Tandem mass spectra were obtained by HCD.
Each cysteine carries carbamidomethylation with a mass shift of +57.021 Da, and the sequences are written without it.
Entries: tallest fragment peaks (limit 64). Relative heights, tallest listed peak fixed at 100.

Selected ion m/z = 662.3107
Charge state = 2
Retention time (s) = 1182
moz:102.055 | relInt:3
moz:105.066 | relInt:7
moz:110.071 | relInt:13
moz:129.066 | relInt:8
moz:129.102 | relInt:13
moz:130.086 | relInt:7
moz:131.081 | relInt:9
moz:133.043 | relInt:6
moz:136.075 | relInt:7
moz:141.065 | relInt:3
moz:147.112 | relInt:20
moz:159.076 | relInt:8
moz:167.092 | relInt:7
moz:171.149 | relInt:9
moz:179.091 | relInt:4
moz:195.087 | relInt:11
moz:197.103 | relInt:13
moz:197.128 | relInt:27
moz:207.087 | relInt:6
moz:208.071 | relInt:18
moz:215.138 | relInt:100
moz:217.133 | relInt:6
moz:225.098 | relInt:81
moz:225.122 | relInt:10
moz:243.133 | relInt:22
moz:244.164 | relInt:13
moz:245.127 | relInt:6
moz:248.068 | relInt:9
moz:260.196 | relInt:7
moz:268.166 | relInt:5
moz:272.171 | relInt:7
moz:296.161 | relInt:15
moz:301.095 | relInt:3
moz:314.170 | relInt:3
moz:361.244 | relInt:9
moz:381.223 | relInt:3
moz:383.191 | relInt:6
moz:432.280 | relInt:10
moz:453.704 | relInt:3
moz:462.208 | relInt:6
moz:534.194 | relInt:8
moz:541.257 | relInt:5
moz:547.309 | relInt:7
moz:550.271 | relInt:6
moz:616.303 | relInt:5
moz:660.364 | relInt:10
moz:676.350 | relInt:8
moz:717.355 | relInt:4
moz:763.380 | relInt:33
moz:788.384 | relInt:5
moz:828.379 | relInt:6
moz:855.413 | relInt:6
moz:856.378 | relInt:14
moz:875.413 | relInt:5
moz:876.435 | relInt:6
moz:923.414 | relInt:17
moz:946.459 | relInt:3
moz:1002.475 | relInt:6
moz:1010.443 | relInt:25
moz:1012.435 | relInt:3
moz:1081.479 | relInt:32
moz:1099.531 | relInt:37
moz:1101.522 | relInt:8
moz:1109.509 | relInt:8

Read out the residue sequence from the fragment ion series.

A neutral mass of 1322.607 Da follows from the precursor at m/z 662.3107 with charge 2+.

y series from the C-terminal end, starting value H2O + H+ (19.018):
y1 147.112: +128.094 = K
y2 260.196: +113.084 = L/I
y3 361.244: +101.048 = T
y4 432.280: +71.036 = A
y5 547.309: +115.029 = D
y6 676.350: +129.041 = E
y7 763.380: +87.030 = S
y8 923.414: +160.034 = C(+57.02)
y9 1010.443: +87.029 = S
y10 1081.479: +71.036 = A
Taking the last y ion from MH+ leaves 242.14 = tentatively E + L/I, or K + N, order unknown

The b series is read from the N-terminus and starts from a proton (1.007):
b2 243.133: +242.126 = tentatively E + L/I, or K + N, order unknown
b3 314.170: +71.037 = A

These singly charged ions give only part of the sequence: (242.126 Da)ASCSEDATLK. Mass does not tell L from I, so L stands for either.

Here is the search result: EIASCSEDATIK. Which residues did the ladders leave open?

Gap 242.126 -> EI (242.127)
Whole peptide: calculated 1322.602 Da, measured 1322.607.

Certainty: 90%
Peak identities: 215.14 is a2 | 763.38 is y7 | 1081.48 is y10 | 1010.44 is y9 | 243.13 is b2 | 147.11 is y1 | 923.41 is y8 | 296.16 is b3-H2O | 129.10 is y1-H2O | 225.12 is b2-H2O | 432.28 is y4 | 361.24 is y3 | 248.07 is internal-SC | 131.08 is internal-AS-CO | 159.08 is internal-AS | 676.35 is y6 | 130.09 is y1-NH3 | 260.20 is y2 | 547.31 is y5 | 133.04 is imm. C(cam) | 462.21 is y8++ | 383.19 is b4-H2O | 102.06 is a1 | 141.07 is internal-AS-H2O | 314.17 is b3